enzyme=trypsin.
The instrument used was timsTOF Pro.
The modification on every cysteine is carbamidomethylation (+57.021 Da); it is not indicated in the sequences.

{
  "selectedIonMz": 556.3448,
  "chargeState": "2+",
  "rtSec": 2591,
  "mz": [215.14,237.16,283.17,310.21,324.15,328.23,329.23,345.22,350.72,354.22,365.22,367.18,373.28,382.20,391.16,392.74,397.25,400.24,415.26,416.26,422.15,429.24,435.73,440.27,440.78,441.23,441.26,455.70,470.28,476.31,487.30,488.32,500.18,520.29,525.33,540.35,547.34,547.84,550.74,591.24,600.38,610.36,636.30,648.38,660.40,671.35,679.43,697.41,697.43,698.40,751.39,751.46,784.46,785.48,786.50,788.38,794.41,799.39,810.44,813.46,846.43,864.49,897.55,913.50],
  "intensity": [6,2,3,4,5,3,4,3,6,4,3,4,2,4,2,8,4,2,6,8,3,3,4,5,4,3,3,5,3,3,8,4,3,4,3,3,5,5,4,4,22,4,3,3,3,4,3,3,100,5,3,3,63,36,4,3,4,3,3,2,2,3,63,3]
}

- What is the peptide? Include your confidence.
  TLLSPLAAGLR
Confidence: secure

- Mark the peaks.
  215.14 = b2, 310.21 = b3-H2O, 328.23 = b3, 345.22 = y3, 392.74 = y8^2, 397.25 = b4-H2O, 415.26 = b4, 416.26 = y4, 440.27 = y9-H2O^2, 470.28 = y5-NH3, 487.30 = y5, 547.34 = parent-H2O^2, 547.84 = parent-NH3^2, 600.38 = y6, 697.43 = y7, 784.46 = y8, 897.55 = y9

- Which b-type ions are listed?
  b2, b3 and b4.

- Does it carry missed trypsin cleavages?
  No.

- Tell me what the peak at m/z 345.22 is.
  The peak at m/z 345.22 is y3: the last 3 residues (GLR), charge 1+.